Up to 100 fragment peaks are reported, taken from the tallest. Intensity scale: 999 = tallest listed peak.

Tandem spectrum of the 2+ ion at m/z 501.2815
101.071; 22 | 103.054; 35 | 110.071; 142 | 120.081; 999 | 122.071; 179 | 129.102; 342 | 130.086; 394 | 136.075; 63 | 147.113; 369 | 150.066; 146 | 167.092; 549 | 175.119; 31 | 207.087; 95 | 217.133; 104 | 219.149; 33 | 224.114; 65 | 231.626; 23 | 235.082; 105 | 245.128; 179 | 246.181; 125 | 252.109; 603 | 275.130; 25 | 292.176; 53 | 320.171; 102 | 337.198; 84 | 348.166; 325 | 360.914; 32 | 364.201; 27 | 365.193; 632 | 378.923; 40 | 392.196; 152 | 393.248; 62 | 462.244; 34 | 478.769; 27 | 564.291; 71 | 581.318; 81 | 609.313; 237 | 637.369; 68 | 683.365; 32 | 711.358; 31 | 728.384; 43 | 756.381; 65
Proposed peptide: H[+57.0215]GIPFFVK (possible, 40%); alternatively [+57.0215]-HGIPFFVK (unlikely, 35%)
Labelled peaks (best match):
mz,ion
110.071,imm H
120.081,imm F
129.102,y(1)-H2O
130.086,y(1)-NH3
147.113,y(1)
167.092,a(1)
217.133,int PF-CO
224.114,a(2)
231.626,b(4)++
245.128,int PF
246.181,y(2)
252.109,b(2)
337.198,a(3)
365.193,b(3)
392.196,int PFF
393.248,y(3)
462.244,b(4)
581.318,a(5)
609.313,b(5)
637.369,y(5)
728.384,a(6)
756.381,b(6)

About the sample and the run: The sample comes from Rattus norvegicus. Sample details: method: nanoLC-MS/MS, data-dependent acquisition, label-free. Proteolysis was carried out with trypsin.